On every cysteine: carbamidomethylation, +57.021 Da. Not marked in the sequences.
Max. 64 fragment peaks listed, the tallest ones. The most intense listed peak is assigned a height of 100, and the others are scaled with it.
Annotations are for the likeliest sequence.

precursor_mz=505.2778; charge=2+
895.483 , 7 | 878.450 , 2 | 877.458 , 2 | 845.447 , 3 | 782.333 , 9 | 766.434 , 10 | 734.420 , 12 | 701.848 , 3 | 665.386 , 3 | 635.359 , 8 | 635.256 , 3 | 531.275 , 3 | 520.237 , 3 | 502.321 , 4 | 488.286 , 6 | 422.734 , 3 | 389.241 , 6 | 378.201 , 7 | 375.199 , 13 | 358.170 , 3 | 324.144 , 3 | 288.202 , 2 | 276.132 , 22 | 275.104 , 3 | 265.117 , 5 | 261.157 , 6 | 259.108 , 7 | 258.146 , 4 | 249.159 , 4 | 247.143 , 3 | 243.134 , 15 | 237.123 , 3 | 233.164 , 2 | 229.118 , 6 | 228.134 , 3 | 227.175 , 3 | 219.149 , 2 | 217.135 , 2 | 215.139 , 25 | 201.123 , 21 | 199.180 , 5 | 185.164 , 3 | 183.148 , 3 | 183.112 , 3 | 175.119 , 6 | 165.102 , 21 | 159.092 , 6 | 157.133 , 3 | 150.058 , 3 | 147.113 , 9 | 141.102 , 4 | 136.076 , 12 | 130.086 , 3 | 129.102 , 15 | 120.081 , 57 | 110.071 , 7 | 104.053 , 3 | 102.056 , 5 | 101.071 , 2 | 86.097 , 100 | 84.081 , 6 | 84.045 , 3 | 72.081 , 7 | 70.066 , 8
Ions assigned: 147.113 -> y1 +K; 261.157 -> y2 +N; 488.286 -> y4 +IN; 734.420 -> y6 +VF; 276.132 -> b2 +FQ; 375.199 -> b3 +V; 635.359 -> b5 +FI; 129.102 -> y1-H2O; 130.086 -> y1-NH3; 259.108 -> b2-NH3; 358.170 -> b3-NH3; 845.447 -> b7-H2O; 219.149 -> internal-VF-CO; 228.134 -> internal-QV; 247.143 -> internal-VF; 72.081 -> imm(V); 84.045 -> imm(Q-NH3); 84.081 -> imm(K-NH3); 86.097 -> imm(L/I); 101.071 -> imm(Q); 120.081 -> imm(F)
Peptide call: FQVFINNK, probability 0.99
Modified residues: none
Calculated monoisotopic mass: 1008.5393 Da
Cleavages seen: 6 of 7
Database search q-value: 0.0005
Precursor neutral mass: 1008.541 Da
Order not fixed by the main ion series: F1-Q2

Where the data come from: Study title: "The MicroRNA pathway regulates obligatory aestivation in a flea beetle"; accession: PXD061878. The sample was taken from Psylliodes chrysocephalus. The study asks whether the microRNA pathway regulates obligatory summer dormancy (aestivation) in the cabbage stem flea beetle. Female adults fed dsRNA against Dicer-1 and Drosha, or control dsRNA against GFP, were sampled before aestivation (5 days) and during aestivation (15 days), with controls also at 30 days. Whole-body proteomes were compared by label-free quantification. The protein sample was treated with trypsin for digestion. MS2 spectra: HCD, acquired on Q Exactive.